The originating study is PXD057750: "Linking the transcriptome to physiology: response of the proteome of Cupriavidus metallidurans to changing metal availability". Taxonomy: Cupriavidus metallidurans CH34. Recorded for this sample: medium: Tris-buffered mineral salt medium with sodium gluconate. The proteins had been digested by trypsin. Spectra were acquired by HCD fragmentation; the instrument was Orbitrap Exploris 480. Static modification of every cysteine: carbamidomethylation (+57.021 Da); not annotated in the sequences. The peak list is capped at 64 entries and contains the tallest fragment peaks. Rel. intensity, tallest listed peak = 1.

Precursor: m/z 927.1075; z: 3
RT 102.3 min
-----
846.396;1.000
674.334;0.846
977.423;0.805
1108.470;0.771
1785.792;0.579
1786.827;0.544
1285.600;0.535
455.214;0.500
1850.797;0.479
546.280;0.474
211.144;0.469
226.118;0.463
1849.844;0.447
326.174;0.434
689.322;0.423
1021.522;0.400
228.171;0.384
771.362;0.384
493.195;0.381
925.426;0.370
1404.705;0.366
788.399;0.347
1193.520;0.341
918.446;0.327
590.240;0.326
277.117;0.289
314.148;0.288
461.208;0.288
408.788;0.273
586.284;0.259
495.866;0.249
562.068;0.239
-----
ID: IPSFEEVKPQLQQM[+15.9949]MMGDQGWQR
ID confidence: fairly confident, 90%
PTMs: oxidation on M14 | Calculated monoisotopic mass: 2778.2928 Da | Error: +2.8 ppm | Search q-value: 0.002 | Source protein: peptidylprolyl isomerase (Rmet_1868, Q1LM79) | Location: 225-247 | Organism: Cupriavidus metallidurans
Peak assignments: b2 = 211.144, int(PSFE) = 461.208, int(SFEE) = 493.195, y4 = 546.280, y5 = 674.334, y6-H2O = 771.362, y7 = 846.396, y15^2 = 925.426, y8 = 977.423, y9 = 1108.470, y15 = 1849.844